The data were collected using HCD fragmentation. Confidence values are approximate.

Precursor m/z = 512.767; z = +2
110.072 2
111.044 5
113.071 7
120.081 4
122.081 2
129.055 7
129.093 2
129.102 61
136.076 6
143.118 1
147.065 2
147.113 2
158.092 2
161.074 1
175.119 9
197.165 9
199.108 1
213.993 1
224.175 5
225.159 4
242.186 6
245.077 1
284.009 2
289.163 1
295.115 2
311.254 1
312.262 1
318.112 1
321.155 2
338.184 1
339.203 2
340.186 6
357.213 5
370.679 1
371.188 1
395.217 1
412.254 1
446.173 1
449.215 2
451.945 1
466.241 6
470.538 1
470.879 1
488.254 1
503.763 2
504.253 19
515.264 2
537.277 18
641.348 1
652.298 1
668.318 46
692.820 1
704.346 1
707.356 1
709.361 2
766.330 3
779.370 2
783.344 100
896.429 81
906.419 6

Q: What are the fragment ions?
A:
136.08,Y immonium
158.09,y1-NH3
175.12,y1
224.18,b2-H2O
225.16,b2-NH3
242.19,b2
318.11,int(DMA)
321.16,y2-NH3
338.18,y2
339.20,b3-H2O
340.19,b3-NH3
357.21,b3
446.17,int(DMAQ)
449.22,y3-NH3
466.24,y3
488.25,b4
503.76,parent-H2O^2
504.25,parent-NH3^2
537.28,y4
668.32,y5
783.34,y6
896.43,y7

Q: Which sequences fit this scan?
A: KLDMAQYR
Conf.: 99%

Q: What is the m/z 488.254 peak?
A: That peak, m/z 488.254, is b4: the first 4 residues (KLDM), charge 1+.

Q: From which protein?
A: Ras-like protein family member 12 (RASL12, Q9NYN1), residues 135 to 142.

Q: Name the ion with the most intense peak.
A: The peak at m/z 783.344 is assigned to y6, which represents the last 6 residues (DMAQYR), charge 1+.